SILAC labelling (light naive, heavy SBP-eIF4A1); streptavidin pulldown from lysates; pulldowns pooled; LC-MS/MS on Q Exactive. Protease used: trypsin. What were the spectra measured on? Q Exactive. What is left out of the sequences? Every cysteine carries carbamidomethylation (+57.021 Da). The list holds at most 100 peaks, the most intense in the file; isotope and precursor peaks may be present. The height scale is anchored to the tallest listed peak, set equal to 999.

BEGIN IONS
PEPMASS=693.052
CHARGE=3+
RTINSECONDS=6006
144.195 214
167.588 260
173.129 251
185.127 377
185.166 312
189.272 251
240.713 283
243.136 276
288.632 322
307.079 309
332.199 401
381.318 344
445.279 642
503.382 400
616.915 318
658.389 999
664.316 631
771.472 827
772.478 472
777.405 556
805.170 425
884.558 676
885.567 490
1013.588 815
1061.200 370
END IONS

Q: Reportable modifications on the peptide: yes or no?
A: Yes, this peptide has a heavy SILAC label on R18.

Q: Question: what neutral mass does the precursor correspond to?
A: With 1.00728 as the proton mass, (m/z − 1.00728) × 3 = 2076.134 Da.

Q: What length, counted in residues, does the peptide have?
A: Its length is 18 residues.

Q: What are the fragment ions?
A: 185.127 y1 | 332.199 y2 | 445.279 y3 | 658.389 y5 | 771.472 y6 | 884.558 y7 | 1013.588 y8 | 664.316 b6 | 777.405 b7 | 288.632 b5-NH3^2 | 772.478 y6 M+1 | 885.567 y7 M+1

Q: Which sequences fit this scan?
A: AQHQQALSSLELLNVLFR[Label:13C(6)15N(4)]
Match probability: 0.99

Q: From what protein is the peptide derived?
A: Myb-binding protein 1A (MYBBP1A, Q9BQG0), residues 1077 to 1094.

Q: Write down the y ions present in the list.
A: y1, y2, y3, y5, y6, y7 and y8.

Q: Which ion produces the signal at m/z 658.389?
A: mz=658.389; ion=y5; description=the last 5 residues (NVLFR), charge 1+